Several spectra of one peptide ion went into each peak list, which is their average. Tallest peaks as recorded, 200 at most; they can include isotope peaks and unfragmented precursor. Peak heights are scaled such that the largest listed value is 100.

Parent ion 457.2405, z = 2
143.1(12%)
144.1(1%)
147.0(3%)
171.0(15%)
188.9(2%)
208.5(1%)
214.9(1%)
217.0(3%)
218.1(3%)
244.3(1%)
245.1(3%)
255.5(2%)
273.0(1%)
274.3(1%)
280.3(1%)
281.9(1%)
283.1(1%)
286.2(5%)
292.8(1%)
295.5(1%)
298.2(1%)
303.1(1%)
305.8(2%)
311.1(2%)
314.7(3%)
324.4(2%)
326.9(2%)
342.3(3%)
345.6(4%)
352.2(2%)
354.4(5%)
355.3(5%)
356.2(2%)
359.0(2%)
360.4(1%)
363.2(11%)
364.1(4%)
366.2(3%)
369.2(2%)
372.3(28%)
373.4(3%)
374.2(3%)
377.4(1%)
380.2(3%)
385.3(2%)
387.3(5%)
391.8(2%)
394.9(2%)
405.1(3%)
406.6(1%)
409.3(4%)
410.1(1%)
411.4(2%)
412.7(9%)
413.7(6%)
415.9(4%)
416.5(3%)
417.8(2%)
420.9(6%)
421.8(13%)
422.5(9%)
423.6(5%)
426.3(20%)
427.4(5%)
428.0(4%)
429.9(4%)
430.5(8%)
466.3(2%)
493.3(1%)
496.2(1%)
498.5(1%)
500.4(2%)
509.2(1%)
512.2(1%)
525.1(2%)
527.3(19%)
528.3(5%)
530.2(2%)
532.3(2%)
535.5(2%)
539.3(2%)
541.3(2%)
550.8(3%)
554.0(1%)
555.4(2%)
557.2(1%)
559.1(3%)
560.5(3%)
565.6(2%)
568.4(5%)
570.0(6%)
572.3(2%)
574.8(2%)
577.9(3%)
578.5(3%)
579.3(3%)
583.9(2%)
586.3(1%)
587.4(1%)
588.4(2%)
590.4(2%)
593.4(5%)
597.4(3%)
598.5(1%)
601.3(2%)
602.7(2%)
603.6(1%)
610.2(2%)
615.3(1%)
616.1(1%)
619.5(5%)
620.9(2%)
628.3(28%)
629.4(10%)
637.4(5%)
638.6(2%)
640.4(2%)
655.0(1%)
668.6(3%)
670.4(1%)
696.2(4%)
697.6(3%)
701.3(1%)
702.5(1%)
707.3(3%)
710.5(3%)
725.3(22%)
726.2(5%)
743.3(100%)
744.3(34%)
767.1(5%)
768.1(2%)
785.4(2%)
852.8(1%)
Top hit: AVDTTAHAK (confidence 99%)
Bonds covered: 7 of 8
Assignments:
a2 143.1
y1 147.0
b2 171.0
y2 218.1
b3 286.2
y7-H2O++ 363.2
y7++ 372.3
b4 387.3
y8-H2O++ 412.7
y8++ 421.8
y4 426.3
y4 M+1 427.4
y5 527.3
y5 M+1 528.3
b6-H2O 541.3
y6 628.3
y6 M+1 629.4
b7 696.2
y7-H2O 725.3
y7-H2O M+1 726.2
y7 743.3
y7 M+1 744.3

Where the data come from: The sample comes from Schizosaccharomyces pombe. The peptide ions were fragmented by CID. MS2 resolution: low (0.5 m/z tolerance).